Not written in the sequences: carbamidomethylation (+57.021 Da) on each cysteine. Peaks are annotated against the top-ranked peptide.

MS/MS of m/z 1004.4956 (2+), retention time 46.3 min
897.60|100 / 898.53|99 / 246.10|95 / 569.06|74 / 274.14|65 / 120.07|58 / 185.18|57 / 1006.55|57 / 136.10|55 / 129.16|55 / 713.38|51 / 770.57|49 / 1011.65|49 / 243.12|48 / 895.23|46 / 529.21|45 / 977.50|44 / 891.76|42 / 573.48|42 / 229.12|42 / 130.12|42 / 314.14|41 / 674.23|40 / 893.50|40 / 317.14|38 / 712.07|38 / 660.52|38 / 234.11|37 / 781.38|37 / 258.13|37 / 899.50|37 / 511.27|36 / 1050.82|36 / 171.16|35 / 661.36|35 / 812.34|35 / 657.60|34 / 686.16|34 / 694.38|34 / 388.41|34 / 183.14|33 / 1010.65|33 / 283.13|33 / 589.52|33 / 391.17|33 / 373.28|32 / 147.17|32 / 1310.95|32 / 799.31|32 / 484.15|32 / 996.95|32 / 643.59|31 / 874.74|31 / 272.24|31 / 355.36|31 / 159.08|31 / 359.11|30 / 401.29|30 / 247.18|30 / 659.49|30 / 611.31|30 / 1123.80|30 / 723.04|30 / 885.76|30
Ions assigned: 573.48: y5, 799.31: y7 +IL, 317.14: b3 +NMA, 723.04: y13-H2O++, 529.21: b6-NH3, 229.12: b2-NH3 or y2-NH3, 246.10: b2 or y2
Candidate: NMATGASTCDLSILLVDAR
Match probability: 0.90
PTMs: only the fixed ones
Intensity explained: 12%
Cleavages seen: 3 of 18
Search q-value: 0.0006
Neutral mass: 2006.977 Da

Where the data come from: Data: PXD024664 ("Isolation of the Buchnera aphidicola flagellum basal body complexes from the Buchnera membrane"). Material from Buchnera aphidicola str. APS (Acyrthosiphon pisum) was analysed. Experimental condition: strain: APS (symbiont of Acyrthosiphon pisum); material: Buchnera cells isolated from pea aphids; host: Acyrthosiphon pisum line LSR1, 4th instar. The digesting enzyme was trypsin. Acquired on Orbitrap Fusion. MS2 resolution: low (0.5 m/z tolerance).